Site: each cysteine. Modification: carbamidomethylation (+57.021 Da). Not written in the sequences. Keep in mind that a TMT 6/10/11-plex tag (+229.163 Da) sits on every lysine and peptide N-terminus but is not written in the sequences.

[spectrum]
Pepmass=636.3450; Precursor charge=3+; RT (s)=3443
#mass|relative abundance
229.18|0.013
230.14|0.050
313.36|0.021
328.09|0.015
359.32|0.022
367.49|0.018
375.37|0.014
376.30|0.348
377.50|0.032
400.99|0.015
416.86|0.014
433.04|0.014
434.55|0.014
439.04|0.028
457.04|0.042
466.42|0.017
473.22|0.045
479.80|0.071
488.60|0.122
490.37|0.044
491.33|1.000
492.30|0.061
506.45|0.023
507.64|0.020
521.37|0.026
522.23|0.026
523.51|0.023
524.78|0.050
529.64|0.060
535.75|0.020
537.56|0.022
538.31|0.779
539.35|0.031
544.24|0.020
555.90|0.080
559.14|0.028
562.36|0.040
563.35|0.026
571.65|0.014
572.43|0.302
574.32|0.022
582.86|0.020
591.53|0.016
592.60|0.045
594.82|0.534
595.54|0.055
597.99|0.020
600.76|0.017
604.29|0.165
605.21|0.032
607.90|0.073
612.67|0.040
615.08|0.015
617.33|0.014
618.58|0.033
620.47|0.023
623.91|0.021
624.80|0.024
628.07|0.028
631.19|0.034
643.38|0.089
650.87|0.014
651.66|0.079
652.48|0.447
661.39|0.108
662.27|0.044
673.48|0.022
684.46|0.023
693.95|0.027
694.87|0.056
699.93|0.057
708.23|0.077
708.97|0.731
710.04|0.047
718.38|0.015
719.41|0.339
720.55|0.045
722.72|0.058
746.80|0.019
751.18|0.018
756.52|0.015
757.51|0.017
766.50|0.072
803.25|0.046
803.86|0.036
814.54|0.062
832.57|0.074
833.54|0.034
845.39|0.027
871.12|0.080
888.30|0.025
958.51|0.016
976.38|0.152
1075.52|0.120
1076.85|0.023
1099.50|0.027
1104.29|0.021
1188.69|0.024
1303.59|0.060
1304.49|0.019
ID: EQSSPSMVLDIDK, probability 99%
Calculated mass: 1906.0123 Da
Explained intensity: 68%
Bonds covered: 9 of 12
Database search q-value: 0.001
Taxon: Mus musculus
Annotation: {"y1": 376.30, "y1 M+1": 377.50, "b7^2": 488.60, "y2": 491.33, "y2 M+1": 492.30, "b8^2": 538.31, "b3": 574.32, "b9^2": 594.82, "y3": 604.29, "y3 M+1": 605.21, "y9^2": 623.91, "b4-18 or b10-18^2": 643.38, "b10^2": 652.48, "b4": 661.39, "b4 M+1": 662.27, "b11^2": 708.97, "y4": 719.41, "y4 M+1": 720.55, "y5-18": 814.54, "y5": 832.57, "y5 M+1": 833.54, "b6": 845.39, "b7": 976.38, "b8": 1075.52, "b9": 1188.69, "b10": 1303.59, "b10 M+1": 1304.49}

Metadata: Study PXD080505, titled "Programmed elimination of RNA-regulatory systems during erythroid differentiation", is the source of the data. The study covers Homo sapiens and Mus musculus. Digestion protease: trypsin. The fragmentation method was CID. Expect fragment mass errors of up to 0.5 m/z.